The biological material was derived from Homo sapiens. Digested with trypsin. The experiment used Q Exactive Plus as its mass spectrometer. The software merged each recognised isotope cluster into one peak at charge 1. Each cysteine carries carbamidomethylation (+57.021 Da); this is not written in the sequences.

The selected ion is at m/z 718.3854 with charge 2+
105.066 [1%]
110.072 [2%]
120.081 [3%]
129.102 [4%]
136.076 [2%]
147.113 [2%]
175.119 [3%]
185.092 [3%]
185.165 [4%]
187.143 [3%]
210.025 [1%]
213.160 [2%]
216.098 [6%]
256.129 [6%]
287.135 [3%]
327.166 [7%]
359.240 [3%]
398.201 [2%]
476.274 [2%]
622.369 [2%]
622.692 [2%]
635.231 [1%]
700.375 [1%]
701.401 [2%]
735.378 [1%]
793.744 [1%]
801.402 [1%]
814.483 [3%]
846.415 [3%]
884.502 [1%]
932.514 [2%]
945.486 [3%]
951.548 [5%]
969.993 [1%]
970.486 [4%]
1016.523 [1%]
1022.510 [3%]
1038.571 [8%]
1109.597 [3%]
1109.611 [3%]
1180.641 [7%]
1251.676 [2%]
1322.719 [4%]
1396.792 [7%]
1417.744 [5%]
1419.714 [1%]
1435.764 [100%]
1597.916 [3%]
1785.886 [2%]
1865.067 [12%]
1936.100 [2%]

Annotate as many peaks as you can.
Imm-H = 110.072, y1 = 175.119, b2 = 185.092, b3 = 256.129, b4 = 327.166, y3 = 359.240, b5 = 398.201, y8(2+) = 476.274, y6 = 701.401, b8 = 735.378, y7 = 814.483, b10-17 = 945.486, y8 = 951.548, y9 = 1038.571, y10 = 1109.611, y11 = 1180.641, y12 = 1251.676, y13 = 1322.719, prec = 1435.764

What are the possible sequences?
(+42.01)-AAAAASHLNLDALR
Match probability: 0.99

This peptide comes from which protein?
E3 ubiquitin-protein ligase TRIM32 (TRIM32, Q13049), residues 2 to 15.